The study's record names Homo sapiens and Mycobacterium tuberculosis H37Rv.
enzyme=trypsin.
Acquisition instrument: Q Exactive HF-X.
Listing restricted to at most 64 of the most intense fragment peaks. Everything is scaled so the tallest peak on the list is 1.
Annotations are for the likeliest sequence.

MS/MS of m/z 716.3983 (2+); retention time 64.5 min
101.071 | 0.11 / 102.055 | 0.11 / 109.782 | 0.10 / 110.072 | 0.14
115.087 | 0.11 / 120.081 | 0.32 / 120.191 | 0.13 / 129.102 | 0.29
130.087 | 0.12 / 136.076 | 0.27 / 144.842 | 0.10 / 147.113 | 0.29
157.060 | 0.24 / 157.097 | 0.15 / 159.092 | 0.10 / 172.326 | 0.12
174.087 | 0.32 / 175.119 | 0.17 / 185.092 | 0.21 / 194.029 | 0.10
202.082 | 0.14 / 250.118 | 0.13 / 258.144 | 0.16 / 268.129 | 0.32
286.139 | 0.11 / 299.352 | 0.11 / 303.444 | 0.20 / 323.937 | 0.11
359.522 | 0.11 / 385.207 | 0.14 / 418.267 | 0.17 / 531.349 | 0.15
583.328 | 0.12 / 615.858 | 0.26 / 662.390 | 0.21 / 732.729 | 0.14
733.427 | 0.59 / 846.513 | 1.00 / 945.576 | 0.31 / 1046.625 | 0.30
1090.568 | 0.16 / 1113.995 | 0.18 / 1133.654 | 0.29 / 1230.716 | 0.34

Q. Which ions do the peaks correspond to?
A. {"129.10": "y1-H2O", "130.09": "y1-NH3", "147.11": "y1", "157.10": "internal-SP-CO", "174.09": "a2", "185.09": "internal-SP", "202.08": "b2", "268.13": "internal-PST-H2O", "286.14": "internal-PST", "385.21": "internal-PSTV", "418.27": "y4", "531.35": "y5", "615.86": "y12 2+", "662.39": "y6", "733.43": "y7", "846.51": "y8", "945.58": "y9", "1046.63": "y10", "1133.65": "y11", "1230.72": "y12"}

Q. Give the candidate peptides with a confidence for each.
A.
  NSPSTVLAMLATVK (99%)

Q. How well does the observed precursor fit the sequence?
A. m/z (calc) = 716.3974; error = +1.2 ppm.

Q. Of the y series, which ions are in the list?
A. y1, y4, y5, y6, y7, y8, y9, y10, y11 and y12.

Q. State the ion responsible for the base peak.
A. The peak at m/z 846.513 is the ion y8, which here means the last 8 residues (LAMLATVK), charge 1+.